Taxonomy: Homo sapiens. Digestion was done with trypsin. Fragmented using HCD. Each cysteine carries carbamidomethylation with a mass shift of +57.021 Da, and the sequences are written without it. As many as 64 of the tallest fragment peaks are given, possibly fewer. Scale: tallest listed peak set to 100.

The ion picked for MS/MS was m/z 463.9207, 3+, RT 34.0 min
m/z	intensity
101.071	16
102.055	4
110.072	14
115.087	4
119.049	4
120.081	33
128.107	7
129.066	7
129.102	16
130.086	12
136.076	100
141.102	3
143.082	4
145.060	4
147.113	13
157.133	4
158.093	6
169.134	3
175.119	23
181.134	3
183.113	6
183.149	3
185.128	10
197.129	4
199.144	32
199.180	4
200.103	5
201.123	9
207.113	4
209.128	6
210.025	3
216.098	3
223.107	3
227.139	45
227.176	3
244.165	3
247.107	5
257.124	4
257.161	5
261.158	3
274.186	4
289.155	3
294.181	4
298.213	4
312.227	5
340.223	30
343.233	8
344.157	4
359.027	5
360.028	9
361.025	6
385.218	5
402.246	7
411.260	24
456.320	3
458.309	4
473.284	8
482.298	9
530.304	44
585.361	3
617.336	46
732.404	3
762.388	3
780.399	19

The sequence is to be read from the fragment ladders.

A neutral mass of 1388.740 Da follows from the precursor at m/z 463.9207 with charge 3+.

y ions read from the C-terminal end; the starting point is water plus a proton (19.018):
y1 175.119: +156.101 = R
y2 274.186: +99.067 = V
y3 402.246: +128.060 = Q
y4 473.284: +71.038 = A
y5 530.304: +57.020 = G
y6 617.336: +87.032 = S
y7 780.399: +163.063 = Y
From: last y ion; to: whole peptide (MH+); difference: 609.35 = unidentified residues

b ladder as read from the N-terminus, with a proton (1.007) as the base:
b(n) 227.139: +226.132 = unidentified residues
b(n) 340.223: +113.084 = L/I
b(n) 411.260: +71.037 = A
b(n) 482.298: +71.038 = A

The complement of y 780.399 lies 128.06 from b 482.298: Q

So far the sequence reads (226.132 Da)LAAQYSGAQVR, with masses in place of the unread parts. Read L as L or I.

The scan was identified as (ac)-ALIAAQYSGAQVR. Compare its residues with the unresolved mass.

(ac)-AL weighs 226.132, for the gap of 226.132.
Calculated mass 1388.741 Da; observed 1388.740 Da.

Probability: 0.99
Assigned peaks:
Q immonium: 101.071
internal-AA-CO: 115.087
internal-GA: 129.066
Y immonium: 136.076
internal-AA: 143.082
internal-SG: 145.060
internal-IA-CO: 157.133
y1-NH3: 158.093
y1: 175.119
internal-IA: 185.128
a2: 199.144
internal-LI-CO: 199.180
internal-AQ: 200.103
b2-H2O: 209.128
internal-SGA: 216.098
b2: 227.139
internal-LI: 227.176
internal-GAQ: 257.124
y2-NH3: 257.161
y2: 274.186
internal-LIA: 298.213
a3: 312.227
b3: 340.223
internal-SGAQ: 344.157
y3-NH3: 385.218
y3: 402.246
b4: 411.260
y4: 473.284
b5: 482.298
y5: 530.304
y6: 617.336
y7-H2O: 762.388
y7: 780.399